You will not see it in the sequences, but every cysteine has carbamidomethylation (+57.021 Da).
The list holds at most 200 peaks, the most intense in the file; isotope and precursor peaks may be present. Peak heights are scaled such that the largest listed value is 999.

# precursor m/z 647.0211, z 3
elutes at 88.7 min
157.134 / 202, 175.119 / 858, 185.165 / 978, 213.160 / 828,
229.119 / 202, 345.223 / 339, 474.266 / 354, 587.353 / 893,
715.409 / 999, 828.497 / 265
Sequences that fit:
1) VLVDAQGEVEALQLEGIR: 90%
Modified residues: none
Formula: C84H143N23O29
Intensity explained: 97%
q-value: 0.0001
Residues whose order the peaks leave open: V1-L2, V3-A11, G16-I17
Peak labels: [(175.119, "y1"), (345.223, "y3"), (474.266, "y4"), (587.353, "y5"), (715.409, "y6"), (828.497, "y7"), (213.160, "b2"), (185.165, "a2"), (229.119, "EV internal")]

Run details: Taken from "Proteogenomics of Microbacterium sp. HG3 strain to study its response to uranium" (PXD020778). Organism of origin: Microbacterium sp. The sample: strain: HG3. The protein sample was treated with trypsin for digestion. The peptides were measured on Q Exactive HF.